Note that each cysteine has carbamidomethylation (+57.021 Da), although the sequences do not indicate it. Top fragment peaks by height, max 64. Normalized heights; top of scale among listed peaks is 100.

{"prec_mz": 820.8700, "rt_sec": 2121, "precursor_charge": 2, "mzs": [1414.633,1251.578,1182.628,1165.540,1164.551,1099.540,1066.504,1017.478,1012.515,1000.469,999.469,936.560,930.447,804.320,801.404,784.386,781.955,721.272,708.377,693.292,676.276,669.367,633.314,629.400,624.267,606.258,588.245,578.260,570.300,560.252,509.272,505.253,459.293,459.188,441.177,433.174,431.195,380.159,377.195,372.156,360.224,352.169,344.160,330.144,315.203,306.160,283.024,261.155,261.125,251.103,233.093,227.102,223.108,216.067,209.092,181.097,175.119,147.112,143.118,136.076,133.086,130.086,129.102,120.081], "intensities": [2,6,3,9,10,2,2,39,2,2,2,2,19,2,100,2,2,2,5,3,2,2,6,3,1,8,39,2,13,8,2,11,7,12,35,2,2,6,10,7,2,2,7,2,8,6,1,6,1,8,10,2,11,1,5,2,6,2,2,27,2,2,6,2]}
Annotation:
175.119,y1 +R
306.160,y2 +M
377.195,y3 +A
505.253,y4 +Q
633.314,y5 +Q
801.404,y7 +PA
930.447,y8 +E
1017.478,y9 +S
1164.551,y10 +F
1251.578,y11 +S
1414.633,y12 +Y
227.102,b2 +EP
624.267,b5 +YSF
999.469,y9-H2O
209.092,b2-H2O
372.156,b3-H2O
459.188,b4-H2O
606.258,b5-H2O
693.292,b6-H2O
223.108,YS-CO internal
233.093,YS-H2O internal
251.103,YS internal
261.125,PY internal
120.081,immonium F
136.076,immonium Y
1000.469,y9-H2O isotope
Match: EPYSFSEPAQQAMR
Est. probability: 0.99
Could also be: none
Modified residues: none
Theoretical neutral mass: 1639.7301 Da
Intensity explained: 61%
Bonds covered: 11 of 13
Organism: Homo sapiens
Precursor neutral mass: 1639.725 Da
Residues the ladder does not order: E1-P2, P8-A9

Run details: The sample was taken from Homo sapiens. Fragmentation was done with HCD.